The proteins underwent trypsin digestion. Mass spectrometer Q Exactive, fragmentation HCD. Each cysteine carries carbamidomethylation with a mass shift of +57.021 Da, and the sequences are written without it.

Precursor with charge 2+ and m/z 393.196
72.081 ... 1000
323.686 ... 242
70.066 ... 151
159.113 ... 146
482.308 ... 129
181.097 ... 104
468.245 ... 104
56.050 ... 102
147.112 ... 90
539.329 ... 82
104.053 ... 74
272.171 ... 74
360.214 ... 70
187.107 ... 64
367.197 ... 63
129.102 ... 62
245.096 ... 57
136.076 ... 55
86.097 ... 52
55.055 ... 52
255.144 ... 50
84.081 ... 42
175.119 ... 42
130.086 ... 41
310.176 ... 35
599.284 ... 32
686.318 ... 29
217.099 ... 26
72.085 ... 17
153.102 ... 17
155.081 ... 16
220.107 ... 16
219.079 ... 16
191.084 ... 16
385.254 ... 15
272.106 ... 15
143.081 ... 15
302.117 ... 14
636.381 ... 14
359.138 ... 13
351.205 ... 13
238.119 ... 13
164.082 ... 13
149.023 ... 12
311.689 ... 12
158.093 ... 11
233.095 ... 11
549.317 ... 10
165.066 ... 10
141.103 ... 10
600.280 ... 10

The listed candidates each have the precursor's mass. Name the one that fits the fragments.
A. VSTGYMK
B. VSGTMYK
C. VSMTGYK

Answer: C

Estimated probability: 0.99
Identified fragments: 72.081 [Imm-V], 159.113 [a2+], 468.245 [y4+], 147.112 [y1+], 104.053 [Imm-M], 187.107 [b2+], 367.197 [y3+], 129.102 [y1-H2O+], 136.076 [Imm-Y], 84.081 [Imm-K-NH3], 130.086 [y1-NH3+], 310.176 [y2+], 599.284 [y5+], 686.318 [y6+], 219.079 [int(SM)], 191.084 [int(SM-CO)], 233.095 [int(MT)]
Likely co-fragmented peptide: M(ox)PGPLPR, 2+, precursor 392.21. Ions: 175.119 [y1+], 245.096 [b2+], 272.171 [y2+], 302.117 [b3+], 385.254 [y3+], 482.308 [y4+], 539.329 [y5+], 636.381 [y6+]